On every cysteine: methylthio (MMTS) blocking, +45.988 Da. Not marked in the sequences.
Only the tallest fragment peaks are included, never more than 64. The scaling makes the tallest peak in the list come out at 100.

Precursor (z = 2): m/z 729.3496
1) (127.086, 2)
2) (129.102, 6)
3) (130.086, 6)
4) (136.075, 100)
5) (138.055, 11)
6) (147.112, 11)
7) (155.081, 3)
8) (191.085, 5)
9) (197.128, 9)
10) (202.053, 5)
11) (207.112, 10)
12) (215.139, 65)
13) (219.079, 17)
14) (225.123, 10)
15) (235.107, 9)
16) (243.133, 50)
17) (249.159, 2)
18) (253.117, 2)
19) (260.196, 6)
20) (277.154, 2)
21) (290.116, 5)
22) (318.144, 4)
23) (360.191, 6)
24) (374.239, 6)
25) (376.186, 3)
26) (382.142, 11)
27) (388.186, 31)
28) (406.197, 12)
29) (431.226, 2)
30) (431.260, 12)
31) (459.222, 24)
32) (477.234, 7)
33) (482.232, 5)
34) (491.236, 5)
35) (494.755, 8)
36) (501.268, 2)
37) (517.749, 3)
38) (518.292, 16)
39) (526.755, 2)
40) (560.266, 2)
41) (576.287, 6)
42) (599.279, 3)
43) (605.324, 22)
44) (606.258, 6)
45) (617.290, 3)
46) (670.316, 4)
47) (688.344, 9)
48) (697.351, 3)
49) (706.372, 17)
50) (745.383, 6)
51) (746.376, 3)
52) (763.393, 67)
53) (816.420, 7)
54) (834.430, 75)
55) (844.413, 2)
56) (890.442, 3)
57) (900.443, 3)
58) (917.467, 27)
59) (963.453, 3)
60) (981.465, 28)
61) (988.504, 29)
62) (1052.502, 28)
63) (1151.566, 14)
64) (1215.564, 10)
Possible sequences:
1. ELYAM(ox)AGTSSGNLK - 0.99
Calculated monoisotopic mass: 1456.6868 Da | Precursor error: -1.5 ppm | Matched intensity: 91% | Measured neutral mass: 1456.685 Da | Residues the ladder does not order: E1-L2
Fragment annotation: 129.102 [y1-18], 130.086 [y1-17], 136.075 [Imm-Y], 147.112 [y1], 191.085 [int. AM(ox)-28], 207.112 [int. YA-28], 215.139 [a2], 219.079 [int. AM(ox)], 225.123 [b2-18], 235.107 [int. YA], 243.133 [b2], 249.159 [int. LY-28], 260.196 [y2], 277.154 [int. LY], 290.116 [int. AM(ox)A], 374.239 [y3], 382.142 [int. YAM(ox)], 388.186 [b3-18], 406.197 [b3], 431.260 [y4], 459.222 [b4-18], 477.234 [b4], 482.232 [y10-18^2], 491.236 [y10^2], 494.755 [y11-64^2], 501.268 [y5-17], 517.749 [y11-18^2], 518.292 [y5], 526.755 [y11^2], 599.279 [y12-18^2], 605.324 [y6], 606.258 [b5-18], 697.351 [prec-64^2], 706.372 [y7], 745.383 [y8-18], 763.393 [y8], 816.420 [y9-18], 834.430 [y9], 917.467 [y10-64], 963.453 [y10-18], 981.465 [y10], 988.504 [y11-64], 1052.502 [y11], 1151.566 [y12-64], 1215.564 [y12]

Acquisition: The sample under study is from Marchantia polymorpha. The enzyme used for digestion was trypsin. Tandem mass spectra were obtained on Orbitrap Exploris 480 by means of HCD fragmentation.